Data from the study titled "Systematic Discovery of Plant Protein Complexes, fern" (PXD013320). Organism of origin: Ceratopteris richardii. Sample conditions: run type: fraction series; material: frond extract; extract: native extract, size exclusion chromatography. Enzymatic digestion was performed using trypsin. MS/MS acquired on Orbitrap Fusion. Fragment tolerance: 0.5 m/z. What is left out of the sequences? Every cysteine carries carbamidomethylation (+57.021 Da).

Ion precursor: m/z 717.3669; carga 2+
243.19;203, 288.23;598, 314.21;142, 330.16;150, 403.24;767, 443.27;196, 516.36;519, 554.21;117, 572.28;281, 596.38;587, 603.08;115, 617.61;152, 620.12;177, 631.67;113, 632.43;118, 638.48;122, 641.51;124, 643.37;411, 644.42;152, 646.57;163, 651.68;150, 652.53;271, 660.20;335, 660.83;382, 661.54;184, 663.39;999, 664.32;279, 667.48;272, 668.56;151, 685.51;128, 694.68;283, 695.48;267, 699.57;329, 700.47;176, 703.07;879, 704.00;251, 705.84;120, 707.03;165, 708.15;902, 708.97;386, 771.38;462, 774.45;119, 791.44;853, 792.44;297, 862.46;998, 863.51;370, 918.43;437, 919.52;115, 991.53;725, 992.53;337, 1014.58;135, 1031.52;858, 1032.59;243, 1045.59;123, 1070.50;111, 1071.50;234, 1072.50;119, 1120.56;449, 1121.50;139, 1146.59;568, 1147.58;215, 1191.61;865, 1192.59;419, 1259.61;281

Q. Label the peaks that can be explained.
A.
- y2, 288.23
- y3, 403.24
- y4, 516.36
- y5, 663.39
- y6, 791.44
- y7, 862.46
- y8, 991.53
- y9, 1120.56
- y10, 1191.61
- y10(2+), 596.38
- y11(2+), 660.83
- b2, 243.19
- b3, 314.21
- b4, 443.27
- b5, 572.28
- b6, 643.37
- b7, 771.38
- b8, 918.43
- b9, 1031.52
- b10, 1146.59
- b11, 1259.61
- y6-17, 774.45
- b5-18, 554.21
- b9-17, 1014.58
- precursor-18(2+), 708.15
- b6 13C, 644.42
- y5 13C, 664.32
- y6 13C, 792.44
- y7 13C, 863.51
- b8 13C, 919.52
- y8 13C, 992.53
- b9 13C, 1032.59
- y9 13C, 1121.50
- b10 13C, 1147.58
- y10 13C, 1192.59

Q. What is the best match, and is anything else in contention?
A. LEAEEAQFLDIR
Match confidence: 99%

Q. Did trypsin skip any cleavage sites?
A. Count: 0.

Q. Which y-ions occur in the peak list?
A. y2, y3, y4, y5, y6, y7, y8, y9, y10 and y11.